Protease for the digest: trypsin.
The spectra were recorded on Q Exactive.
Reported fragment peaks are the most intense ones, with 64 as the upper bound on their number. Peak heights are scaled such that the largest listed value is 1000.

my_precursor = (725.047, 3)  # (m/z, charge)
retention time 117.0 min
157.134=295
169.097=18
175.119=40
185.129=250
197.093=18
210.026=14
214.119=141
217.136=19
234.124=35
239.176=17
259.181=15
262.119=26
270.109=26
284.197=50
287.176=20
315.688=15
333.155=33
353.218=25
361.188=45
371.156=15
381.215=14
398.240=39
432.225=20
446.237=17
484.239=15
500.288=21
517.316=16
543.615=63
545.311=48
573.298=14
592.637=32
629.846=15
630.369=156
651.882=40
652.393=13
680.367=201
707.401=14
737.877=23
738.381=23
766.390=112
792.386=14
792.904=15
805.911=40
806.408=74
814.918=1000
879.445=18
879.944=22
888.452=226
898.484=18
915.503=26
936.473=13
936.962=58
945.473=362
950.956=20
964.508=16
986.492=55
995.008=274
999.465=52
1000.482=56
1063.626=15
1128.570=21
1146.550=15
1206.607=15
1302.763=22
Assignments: 157.134 (a2) | 175.119 (y1) | 185.129 (b2) | 214.119 (internal VN) | 234.124 (internal NF-CO) | 262.119 (internal NF) | 270.109 (internal PGD) | 284.197 (b3) | 287.176 (y4²⁺) | 315.688 (y5²⁺) | 361.188 (internal VNF) | 371.156 (internal PGDT) | 381.215 (b4-NH3) | 398.240 (b4) | 484.239 (internal PGDTI) | 517.316 (a5) | 545.311 (b5) | 573.298 (y10²⁺) | 629.846 (y11²⁺) | 630.369 (y5) | 680.367 (y12²⁺) | 737.877 (y13²⁺) | 738.381 (y13²⁺+i) | 766.390 (y14²⁺) | 805.911 (y15-H2O²⁺) | 806.408 (y15-NH3²⁺) | 814.918 (y15²⁺) | 879.445 (y16-H2O²⁺) | 879.944 (y16-NH3²⁺) | 888.452 (y16²⁺) | 898.484 (y8-NH3) | 915.503 (y8) | 936.473 (y17-H2O²⁺) | 936.962 (y17-NH3²⁺) | 945.473 (y17²⁺) | 986.492 (y18-NH3²⁺) | 995.008 (y18²⁺) | 1128.570 (y10-NH3)
Leading candidate: AIVNFPGDTITEGLDGLRER, 0.99
Mods: none
Formula: C94H153N27O32
Calculated mass: 2172.1175 Da
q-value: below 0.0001
Neutral mass: 2172.119 Da